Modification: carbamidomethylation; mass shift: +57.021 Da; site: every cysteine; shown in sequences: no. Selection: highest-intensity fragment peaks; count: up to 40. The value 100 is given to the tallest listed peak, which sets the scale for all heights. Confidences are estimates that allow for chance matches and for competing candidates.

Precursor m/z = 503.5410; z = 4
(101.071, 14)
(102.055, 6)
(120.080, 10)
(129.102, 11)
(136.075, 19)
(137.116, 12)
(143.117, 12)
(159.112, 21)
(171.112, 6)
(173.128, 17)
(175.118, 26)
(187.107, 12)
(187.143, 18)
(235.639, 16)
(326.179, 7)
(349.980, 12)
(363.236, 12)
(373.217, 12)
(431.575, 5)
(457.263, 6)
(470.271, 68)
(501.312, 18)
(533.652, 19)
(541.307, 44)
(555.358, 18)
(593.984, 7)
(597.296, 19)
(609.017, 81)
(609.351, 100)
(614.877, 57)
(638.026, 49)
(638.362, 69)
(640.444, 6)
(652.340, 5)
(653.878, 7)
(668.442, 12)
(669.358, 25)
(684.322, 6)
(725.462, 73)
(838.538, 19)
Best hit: VSPEVRDVRPYIVGAVVR - 0.90
Modified residues: none | Error: -1.3 ppm | Matched intensity: 59% | Protein: Leucine-rich repeat-containing protein 47 (LRRC47, Q8N1G4) | Taxon: Homo sapiens | Observed mass: 2010.135 Da
Matched peaks: 102.055 = immonium E, 136.075 = immonium Y, 159.112 = a2, 175.118 = y1, 187.107 = b2, 470.271 = internal VRDV, 501.312 = y5, 533.652 = y14^3, 597.296 = internal PEVRD, 609.017 = y16^3, 609.351 = y16^3 isotope, 614.877 = y11^2, 638.026 = y17^3, 638.362 = y17^3 isotope

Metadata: The sample was taken from Homo sapiens. Experimental condition: material: UPS1 protein standard spike-in; dose: 600 fmol UPS1; method: Q Exactive shotgun LC-MS/MS. The digesting enzyme was trypsin. The data were collected using HCD fragmentation.